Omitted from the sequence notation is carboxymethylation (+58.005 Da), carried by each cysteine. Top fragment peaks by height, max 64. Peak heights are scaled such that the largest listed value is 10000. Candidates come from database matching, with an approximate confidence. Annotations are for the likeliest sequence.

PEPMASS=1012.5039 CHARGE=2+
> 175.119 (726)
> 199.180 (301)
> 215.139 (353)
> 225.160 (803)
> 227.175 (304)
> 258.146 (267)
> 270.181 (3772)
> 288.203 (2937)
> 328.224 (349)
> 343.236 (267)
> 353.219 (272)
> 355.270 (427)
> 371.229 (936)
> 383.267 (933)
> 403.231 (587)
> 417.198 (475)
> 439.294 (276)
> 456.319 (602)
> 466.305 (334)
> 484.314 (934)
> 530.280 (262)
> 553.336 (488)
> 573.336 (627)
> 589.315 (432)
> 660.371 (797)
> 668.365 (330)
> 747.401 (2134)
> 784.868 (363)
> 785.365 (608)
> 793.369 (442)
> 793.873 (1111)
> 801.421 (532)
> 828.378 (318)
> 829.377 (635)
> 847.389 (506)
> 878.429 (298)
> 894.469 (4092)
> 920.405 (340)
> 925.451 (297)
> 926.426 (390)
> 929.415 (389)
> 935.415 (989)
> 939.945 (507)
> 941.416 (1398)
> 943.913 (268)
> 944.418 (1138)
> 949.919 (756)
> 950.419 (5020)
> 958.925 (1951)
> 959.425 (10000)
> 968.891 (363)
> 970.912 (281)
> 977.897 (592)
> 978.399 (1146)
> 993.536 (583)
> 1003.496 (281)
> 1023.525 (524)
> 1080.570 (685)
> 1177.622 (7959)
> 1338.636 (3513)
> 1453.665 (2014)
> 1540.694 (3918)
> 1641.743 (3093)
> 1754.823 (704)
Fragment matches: {"175.119": "y1", "199.180": "internal-IL-CO", "215.139": "internal-LT", "227.175": "internal-IL", "258.146": "internal-SGL", "270.181": "b3", "288.203": "y2", "328.224": "internal-ILT", "355.270": "a4", "383.267": "b4", "403.231": "y3", "417.198": "internal-LTSD", "456.319": "a5", "466.305": "b5-H2O", "484.314": "b5", "553.336": "b6-H2O", "573.336": "y5", "589.315": "y11²⁺", "660.371": "y6", "668.365": "b7-H2O", "747.401": "y7", "829.377": "b8-H2O", "847.389": "b8", "894.469": "y8", "925.451": "y17-H2O²⁺", "926.426": "b9-H2O", "993.536": "y9", "1003.496": "precursor-H2O²⁺", "1080.570": "y10", "1177.622": "y11", "1338.636": "y12", "1453.665": "y13", "1540.694": "y14", "1641.743": "y15", "1754.823": "y16"}
Suggested sequence: GVILTSDCPSVFSSGLDLR
Probability correct: 99%
Lower-ranked matches: none
Backbone bonds with an ion: 15 of 18 | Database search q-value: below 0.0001 | Neutral mass: 2022.993 Da

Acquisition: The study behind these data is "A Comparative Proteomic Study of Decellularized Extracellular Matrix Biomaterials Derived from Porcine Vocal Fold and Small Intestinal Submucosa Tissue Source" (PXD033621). The sample comes from Sus scrofa. Experimental condition: material: vocal fold; treatment: native (not decellularized). Proteins were subjected to digestion with trypsin. Data acquired on Orbitrap Fusion.